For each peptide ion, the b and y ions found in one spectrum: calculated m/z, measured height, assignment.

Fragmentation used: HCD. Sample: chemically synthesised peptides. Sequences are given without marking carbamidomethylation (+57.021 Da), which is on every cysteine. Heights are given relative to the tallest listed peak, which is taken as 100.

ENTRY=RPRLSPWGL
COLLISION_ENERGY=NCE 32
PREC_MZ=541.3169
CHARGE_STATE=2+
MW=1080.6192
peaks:
925.525 ... 100 = y8+
189.123 ... 85 = y2+
475.770 ... 75 = b8++
447.259 ... 71 = b7++
472.255 ... 64 = y4+
132.102 ... 49 = y1+
559.287 ... 22 = y5+
828.473 ... 19 = y7+
254.161 ... 18 = b2+
305.693 ... 14 = b5++
375.203 ... 14 = y3+
410.262 ... 12 = b3+
523.346 ... 11 = b4+
893.510 ... 8 = b7+
610.378 ... 5 = b5+
950.532 ... 5 = b8+
262.177 ... 4 = b4++
354.219 ... 4 = b6++

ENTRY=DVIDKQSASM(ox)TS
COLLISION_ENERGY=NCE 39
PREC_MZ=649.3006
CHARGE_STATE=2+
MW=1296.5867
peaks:
215.103 ... 100 = b2+
207.098 ... 60 = y2+
106.050 ... 14 = y1+
699.367 ... 14 = b6+
328.187 ... 11 = b3+
354.133 ... 10 = y3+
786.399 ... 10 = b7+
970.415 ... 10 = y9+
443.214 ... 8 = b4+
855.388 ... 5 = y8+
857.436 ... 5 = b8+
944.468 ... 5 = b9+
571.309 ... 4 = b5+
1083.499 ... 4 = y10+
441.165 ... 3 = y4+
727.293 ... 2 = y7+

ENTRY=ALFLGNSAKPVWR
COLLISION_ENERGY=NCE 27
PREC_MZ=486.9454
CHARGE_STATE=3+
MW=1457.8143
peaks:
637.854 ... 100 = y11++
507.778 ... 43 = y9++
564.320 ... 42 = y10++
557.319 ... 16 = y4+
185.128 ... 15 = b2+
332.197 ... 5 = b3+
1014.548 ... 5 = y9+
685.414 ... 4 = y5+
479.267 ... 3 = y8++
694.396 ... 3 = y12++
756.452 ... 3 = y6+
175.119 ... 2 = y1+
843.484 ... 2 = y7+
422.245 ... 1 = y7++

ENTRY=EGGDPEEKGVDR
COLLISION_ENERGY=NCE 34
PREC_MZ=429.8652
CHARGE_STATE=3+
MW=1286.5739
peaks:
465.238 ... 100 = y8++
446.236 ... 56 = y4+
175.119 ... 41 = y1+
703.373 ... 38 = y6+
574.331 ... 24 = y5+
832.416 ... 22 = y7+
290.146 ... 12 = y2+
416.712 ... 9 = y7++
287.669 ... 5 = y5++
389.214 ... 5 = y3+
579.773 ... 5 = y11++
352.190 ... 4 = y6++
522.751 ... 4 = y9++
551.262 ... 3 = y10++
929.469 ... 3 = y8+

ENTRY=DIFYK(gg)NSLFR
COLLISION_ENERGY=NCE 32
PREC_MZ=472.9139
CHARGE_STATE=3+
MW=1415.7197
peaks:
636.346 ... 100 = y5+
878.484 ... 58 = y6+
522.303 ... 51 = y4+
322.187 ... 46 = y2+
229.118 ... 43 = b2+
521.277 ... 38 = y7++
435.271 ... 27 = y3+
175.119 ... 24 = y1+
439.746 ... 21 = y6++
594.812 ... 15 = y8++
1041.548 ... 11 = y7+
376.187 ... 8 = b3+

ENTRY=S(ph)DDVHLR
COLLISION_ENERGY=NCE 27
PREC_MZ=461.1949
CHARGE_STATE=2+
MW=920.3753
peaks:
425.262 ... 100 = y3+
524.330 ... 58 = y4+
288.203 ... 53 = y2+
320.182 ... 42 = y5++
175.119 ... 38 = y1+
262.669 ... 32 = y4++
639.357 ... 23 = y5+
377.696 ... 18 = y6++
398.060 ... 9 = b3+
754.384 ... 5 = y6+
283.033 ... 4 = b2+
634.187 ... 4 = b5+

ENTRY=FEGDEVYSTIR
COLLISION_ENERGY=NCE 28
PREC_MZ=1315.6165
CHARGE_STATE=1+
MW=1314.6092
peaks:
867.457 ... 100 = y7+
1039.505 ... 49 = y9+
175.119 ... 30 = y1+
738.414 ... 29 = y6+
677.278 ... 9 = b6+
476.283 ... 6 = y4+
639.346 ... 6 = y5+
840.341 ... 6 = b7+
288.203 ... 5 = y2+
578.209 ... 5 = b5+
389.251 ... 4 = y3+
449.167 ... 3 = b4+
982.484 ... 3 = y8+
334.140 ... 2 = b3+
927.373 ... 2 = b8+
1028.421 ... 2 = b9+
1168.548 ... 2 = y10+

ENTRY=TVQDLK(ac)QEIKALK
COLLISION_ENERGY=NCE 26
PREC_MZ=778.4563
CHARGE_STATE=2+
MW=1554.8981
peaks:
678.398 ... 100 = y11++
999.620 ... 32 = y8+
1227.731 ... 29 = y10+
1355.789 ... 26 = y11+
829.514 ... 21 = y7+
648.862 ... 20 = b11++
459.329 ... 18 = y4+
1112.704 ... 18 = y9+
147.113 ... 17 = y1+
201.123 ... 16 = b2+
331.234 ... 16 = y3+
1409.800 ... 14 = b12+
260.197 ... 13 = y2+
727.932 ... 12 = y12++
1097.584 ... 11 = b9+
1296.716 ... 11 = b11+
444.209 ... 10 = b4+
984.500 ... 10 = b8+
329.182 ... 9 = b3+
613.343 ... 9 = b10++
614.369 ... 8 = y10++
727.398 ... 8 = b6+
556.856 ... 7 = y9++
557.293 ... 7 = b5+
572.413 ... 7 = y5+
701.456 ... 7 = y6+
855.457 ... 2 = b7+

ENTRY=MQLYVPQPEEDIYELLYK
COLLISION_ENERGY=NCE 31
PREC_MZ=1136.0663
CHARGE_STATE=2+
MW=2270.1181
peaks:
373.190 ... 100 = b3+
260.106 ... 85 = b2+
1636.810 ... 49 = y13+
536.254 ... 46 = b4+
1411.699 ... 27 = y11+
635.322 ... 21 = b5+
818.909 ... 9 = y13++
828.450 ... 8 = y6+
1215.571 ... 8 = b10+
310.176 ... 7 = y2+
941.534 ... 7 = y7+
536.344 ... 5 = y4+
665.387 ... 5 = y5+
423.260 ... 4 = y3+
868.443 ... 4 = y14++
1735.879 ... 4 = y14+
706.353 ... 3 = y11++
1056.561 ... 3 = y8+
147.113 ... 2 = y1+
860.433 ... 2 = b7+
1185.604 ... 2 = y9+
1314.646 ... 2 = y10+